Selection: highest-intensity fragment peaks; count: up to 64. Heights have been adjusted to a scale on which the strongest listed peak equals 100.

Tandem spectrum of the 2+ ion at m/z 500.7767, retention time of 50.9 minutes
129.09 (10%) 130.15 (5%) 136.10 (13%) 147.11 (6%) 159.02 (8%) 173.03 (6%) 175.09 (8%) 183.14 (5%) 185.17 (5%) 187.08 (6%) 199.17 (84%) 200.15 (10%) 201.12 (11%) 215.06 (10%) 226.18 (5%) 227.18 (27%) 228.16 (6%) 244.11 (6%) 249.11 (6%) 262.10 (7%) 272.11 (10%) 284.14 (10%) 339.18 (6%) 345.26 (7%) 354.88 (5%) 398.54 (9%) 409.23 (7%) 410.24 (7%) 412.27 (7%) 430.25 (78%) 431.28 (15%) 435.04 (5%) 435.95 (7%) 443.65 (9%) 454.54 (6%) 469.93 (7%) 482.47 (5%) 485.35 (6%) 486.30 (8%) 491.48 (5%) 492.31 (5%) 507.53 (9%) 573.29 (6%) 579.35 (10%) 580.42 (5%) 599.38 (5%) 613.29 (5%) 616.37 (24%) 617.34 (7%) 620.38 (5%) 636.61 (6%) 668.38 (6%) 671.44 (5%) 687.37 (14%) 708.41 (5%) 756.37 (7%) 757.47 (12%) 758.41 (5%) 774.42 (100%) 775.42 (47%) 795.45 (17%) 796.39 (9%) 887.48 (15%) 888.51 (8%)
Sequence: LLSAWPADK
Posterior probability: 99%
Elemental formula: C47H73N11O13
Calculated mass: 999.5389 Da
Matched intensity: 62%
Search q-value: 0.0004
Precursor neutral mass: 999.539 Da
Residues the ladder does not order: none
Peak identities: 129.09 -> y1-H2O, 147.11 -> y1, 159.02 -> imm(W), 199.17 -> a2, 227.18 -> b2, 244.11 -> y2-H2O, 262.10 -> y2, 412.27 -> y4-H2O, 430.25 -> y4, 431.28 -> y4 isotope, 599.38 -> y5-NH3, 616.37 -> y5, 617.34 -> y5 isotope, 668.38 -> b6, 687.37 -> y6, 756.37 -> y7-H2O, 757.47 -> y7-NH3, 758.41 -> y7-NH3 isotope, 774.42 -> y7, 775.42 -> y7 isotope, 887.48 -> y8, 888.51 -> y8 isotope

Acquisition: Protein digestion was performed with trypsin. Tandem mass spectra were obtained on Orbitrap Fusion by means of HCD fragmentation. Fragments were measured at unit resolution, so match them within 0.5 m/z.